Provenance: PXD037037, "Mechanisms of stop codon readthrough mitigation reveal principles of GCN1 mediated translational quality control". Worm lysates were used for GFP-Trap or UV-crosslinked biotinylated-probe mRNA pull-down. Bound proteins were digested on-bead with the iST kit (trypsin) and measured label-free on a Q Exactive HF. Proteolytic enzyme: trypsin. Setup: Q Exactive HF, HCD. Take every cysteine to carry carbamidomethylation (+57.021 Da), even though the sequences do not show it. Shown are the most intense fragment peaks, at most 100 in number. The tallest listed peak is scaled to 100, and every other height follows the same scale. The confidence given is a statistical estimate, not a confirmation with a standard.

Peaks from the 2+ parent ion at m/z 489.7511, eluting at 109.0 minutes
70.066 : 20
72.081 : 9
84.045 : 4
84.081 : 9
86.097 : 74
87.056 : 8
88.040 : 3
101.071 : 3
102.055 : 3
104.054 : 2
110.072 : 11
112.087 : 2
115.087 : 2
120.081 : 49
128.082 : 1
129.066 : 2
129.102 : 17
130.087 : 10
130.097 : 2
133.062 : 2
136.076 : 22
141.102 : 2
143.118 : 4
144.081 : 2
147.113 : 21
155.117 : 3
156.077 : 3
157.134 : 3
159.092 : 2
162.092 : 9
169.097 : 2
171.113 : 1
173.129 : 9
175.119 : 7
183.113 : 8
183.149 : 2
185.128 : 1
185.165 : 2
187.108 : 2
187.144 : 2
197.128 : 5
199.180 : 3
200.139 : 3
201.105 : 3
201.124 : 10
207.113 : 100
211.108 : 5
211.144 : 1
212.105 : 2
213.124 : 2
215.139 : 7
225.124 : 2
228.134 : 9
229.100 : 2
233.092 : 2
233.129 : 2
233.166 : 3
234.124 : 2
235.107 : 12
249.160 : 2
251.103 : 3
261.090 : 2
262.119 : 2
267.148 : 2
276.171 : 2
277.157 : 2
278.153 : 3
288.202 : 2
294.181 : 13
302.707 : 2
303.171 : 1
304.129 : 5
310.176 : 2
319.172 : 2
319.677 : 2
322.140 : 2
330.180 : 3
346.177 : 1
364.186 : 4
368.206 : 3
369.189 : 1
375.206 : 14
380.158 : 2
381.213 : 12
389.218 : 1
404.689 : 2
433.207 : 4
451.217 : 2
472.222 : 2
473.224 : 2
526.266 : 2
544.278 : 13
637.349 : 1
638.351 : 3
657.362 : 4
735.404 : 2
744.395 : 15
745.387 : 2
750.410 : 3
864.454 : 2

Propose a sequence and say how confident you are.
SFSIYSFK
Confidence: near certain
Not ruled out: none found

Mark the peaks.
[(84.081, "imm. K-NH3"), (86.097, "imm. L/I"), (120.081, "imm. F"), (129.102, "y1-H2O"), (130.087, "y1-NH3"), (136.076, "imm. Y"), (147.113, "y1"), (173.129, "internal SI-CO"), (183.113, "internal SI-H2O"), (201.124, "internal SI"), (207.113, "a2"), (233.092, "internal YS-H2O"), (235.107, "b2"), (251.103, "internal YS"), (276.171, "y2-H2O"), (277.157, "y2-NH3"), (294.181, "y2"), (304.129, "b3-H2O"), (322.140, "b3"), (364.186, "y3-NH3"), (381.213, "y3"), (451.217, "internal SIYS"), (526.266, "y4-H2O"), (544.278, "y4"), (657.362, "y5"), (744.395, "y6")]

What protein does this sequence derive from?
DM13 domain-containing protein (XG314, G5EBU2, Caenorhabditis elegans), residues 122 to 129.

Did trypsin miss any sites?
Count: 0.